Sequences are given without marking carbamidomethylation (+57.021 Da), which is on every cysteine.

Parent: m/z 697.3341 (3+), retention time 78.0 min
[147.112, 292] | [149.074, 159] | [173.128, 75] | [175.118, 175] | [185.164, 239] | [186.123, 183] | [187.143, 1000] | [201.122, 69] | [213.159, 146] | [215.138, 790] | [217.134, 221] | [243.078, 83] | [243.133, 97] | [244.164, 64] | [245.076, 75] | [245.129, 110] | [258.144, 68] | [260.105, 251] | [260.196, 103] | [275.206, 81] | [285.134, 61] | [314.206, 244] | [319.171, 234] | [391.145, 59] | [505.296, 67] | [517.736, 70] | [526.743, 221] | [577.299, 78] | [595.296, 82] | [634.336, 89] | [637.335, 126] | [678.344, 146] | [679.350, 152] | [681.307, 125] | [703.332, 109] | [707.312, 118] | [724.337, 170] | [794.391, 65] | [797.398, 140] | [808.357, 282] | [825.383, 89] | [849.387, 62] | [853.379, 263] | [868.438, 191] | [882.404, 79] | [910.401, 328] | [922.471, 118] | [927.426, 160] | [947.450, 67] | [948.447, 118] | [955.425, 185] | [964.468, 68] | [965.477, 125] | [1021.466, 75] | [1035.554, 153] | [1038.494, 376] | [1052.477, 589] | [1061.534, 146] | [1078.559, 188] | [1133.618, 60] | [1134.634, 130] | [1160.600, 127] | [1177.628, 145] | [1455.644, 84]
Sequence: RQFYEEGKPFTCLDGSR
Confidence in the match: high, 90%
Modified residues: only the fixed ones
Monoisotopic mass: 2088.9687 Da
Bond coverage: 10 of 16
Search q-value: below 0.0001
Order not fixed by the main ion series: R1-Y4, C12-D14, G15-S16
Assignments: 175.118 -> y1 | 319.171 -> y3 | 707.312 -> y6 | 808.357 -> y7 | 955.425 -> y8 | 1052.477 -> y9 | 526.743 -> y9++ | 595.296 -> b4 | 724.337 -> b5 | 853.379 -> b6 | 910.401 -> b7 | 1038.494 -> b8 | 517.736 -> y9-H2O++ | 1021.466 -> b8-NH3 | 825.383 -> a6 | 882.404 -> a7

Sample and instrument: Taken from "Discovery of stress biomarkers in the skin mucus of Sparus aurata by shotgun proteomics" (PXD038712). The sample comes from Sparus aurata. The sample: material: skin mucus; treatment: hypoxia. The peptides result from digestion with trypsin. What were the spectra measured on? Q Exactive.